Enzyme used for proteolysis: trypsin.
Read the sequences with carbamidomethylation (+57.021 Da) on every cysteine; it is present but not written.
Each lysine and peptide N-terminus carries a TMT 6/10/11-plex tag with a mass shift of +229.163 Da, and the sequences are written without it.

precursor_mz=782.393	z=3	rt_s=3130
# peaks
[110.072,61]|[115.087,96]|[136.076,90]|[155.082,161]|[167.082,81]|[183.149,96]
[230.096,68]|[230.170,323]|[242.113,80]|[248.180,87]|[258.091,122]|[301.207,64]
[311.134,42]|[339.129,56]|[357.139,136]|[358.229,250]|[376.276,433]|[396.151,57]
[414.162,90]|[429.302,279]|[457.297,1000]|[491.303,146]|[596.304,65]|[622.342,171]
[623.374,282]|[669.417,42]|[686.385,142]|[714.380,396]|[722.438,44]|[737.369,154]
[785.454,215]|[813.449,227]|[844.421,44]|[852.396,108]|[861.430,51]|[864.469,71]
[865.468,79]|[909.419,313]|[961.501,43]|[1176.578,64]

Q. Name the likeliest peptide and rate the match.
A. AGVPCVPGSDGPLGDDMDK, probability 90%

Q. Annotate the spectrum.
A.
155.082  PG internal
230.096  PC-CO internal
230.170  whole tag
242.113  PGS internal
258.091  PC internal
301.207  b1
357.139  PGSD internal
358.229  b2
376.276  y1
414.162  PGSDG internal
429.302  a3
457.297  b3
491.303  y2
622.342  y3
686.385  a5
714.380  b5
737.369  y4
785.454  a6
813.449  b6
852.396  y5
909.419  y6
1176.578  y9

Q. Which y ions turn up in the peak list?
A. y1, y2, y3, y4, y5, y6 and y9.

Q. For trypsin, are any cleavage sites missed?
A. None present.